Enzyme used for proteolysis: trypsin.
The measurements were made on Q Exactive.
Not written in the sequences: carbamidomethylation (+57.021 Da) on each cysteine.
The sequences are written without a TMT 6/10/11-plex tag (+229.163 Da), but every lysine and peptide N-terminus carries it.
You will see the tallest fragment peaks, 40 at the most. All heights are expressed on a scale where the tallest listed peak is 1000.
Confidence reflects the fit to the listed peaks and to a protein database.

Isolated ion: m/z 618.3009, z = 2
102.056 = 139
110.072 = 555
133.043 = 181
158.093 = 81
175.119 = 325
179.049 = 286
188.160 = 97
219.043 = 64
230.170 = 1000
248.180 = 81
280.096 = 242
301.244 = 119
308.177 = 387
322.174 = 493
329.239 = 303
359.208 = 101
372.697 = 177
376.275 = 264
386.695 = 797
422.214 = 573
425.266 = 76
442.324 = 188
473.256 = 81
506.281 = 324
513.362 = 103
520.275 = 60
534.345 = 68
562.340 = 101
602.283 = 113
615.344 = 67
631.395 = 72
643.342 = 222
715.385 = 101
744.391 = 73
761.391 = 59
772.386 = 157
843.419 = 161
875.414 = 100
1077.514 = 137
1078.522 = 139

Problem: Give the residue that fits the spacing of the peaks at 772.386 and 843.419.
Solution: Gap of 71.033 observed, consistent with residue mass 71.037 for alanine (A).

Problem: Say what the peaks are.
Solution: y1 (179.049), y2 (280.096), b2 (506.281), b3 (643.342), b4 (772.386), b4++ (386.695), b5 (843.419), b5++ (422.214), b7-H2O++ (520.275), a3 (615.344), a4 (744.391), imm(E) (102.056), imm(H) (110.072), imm(C(cam)) (133.043), intact tag (230.170)

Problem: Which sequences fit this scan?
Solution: EFHEAITC (confidence 99%)

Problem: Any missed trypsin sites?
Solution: Zero.

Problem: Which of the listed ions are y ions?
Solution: y1 and y2.